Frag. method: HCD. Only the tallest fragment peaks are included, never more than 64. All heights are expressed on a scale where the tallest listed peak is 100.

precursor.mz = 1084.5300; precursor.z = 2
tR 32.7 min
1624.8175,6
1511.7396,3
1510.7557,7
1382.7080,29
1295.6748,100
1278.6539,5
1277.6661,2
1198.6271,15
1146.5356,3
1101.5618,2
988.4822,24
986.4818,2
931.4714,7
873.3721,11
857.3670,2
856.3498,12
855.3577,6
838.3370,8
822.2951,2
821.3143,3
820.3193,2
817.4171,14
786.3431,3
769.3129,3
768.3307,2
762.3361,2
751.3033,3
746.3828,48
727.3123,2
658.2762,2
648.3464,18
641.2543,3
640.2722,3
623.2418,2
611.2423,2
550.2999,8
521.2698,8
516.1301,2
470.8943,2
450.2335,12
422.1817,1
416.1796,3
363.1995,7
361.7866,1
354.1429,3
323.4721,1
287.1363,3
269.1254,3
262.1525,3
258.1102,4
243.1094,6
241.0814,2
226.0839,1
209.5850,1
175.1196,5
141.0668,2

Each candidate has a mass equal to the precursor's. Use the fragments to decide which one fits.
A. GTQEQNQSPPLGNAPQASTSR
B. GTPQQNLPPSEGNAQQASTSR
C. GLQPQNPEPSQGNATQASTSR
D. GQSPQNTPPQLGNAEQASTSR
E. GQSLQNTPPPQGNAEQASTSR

A. Per candidate, the matched b and y ions number 21 for A, 5 for B, 5 for C, 5 for D and 5 for E.

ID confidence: almost certain, 99%
Ion assignments: b2-H2O = 141.0668, y1 = 175.1196, QN internal = 243.1094, QE internal = 258.1102, y2 = 262.1525, b3-H2O = 269.1254, b3 = 287.1363, y3 = 363.1995, b4 = 416.1796, y4 = 450.2335, y5 = 521.2698, PPLGNA internal = 550.2999, b6-H2O = 640.2722, b6-NH3 = 641.2543, y13++ = 648.3464, b6 = 658.2762, y7 = 746.3828, b7-H2O = 768.3307, b7-NH3 = 769.3129, b7 = 786.3431, y8 = 817.4171, b8-H2O = 855.3577, b8-NH3 = 856.3498, b8 = 873.3721, y9 = 931.4714, y10 = 988.4822, y11 = 1101.5618, y12 = 1198.6271, y13-H2O = 1277.6661, y13-NH3 = 1278.6539, y13 = 1295.6748, y14 = 1382.7080, y15 = 1510.7557, y16 = 1624.8175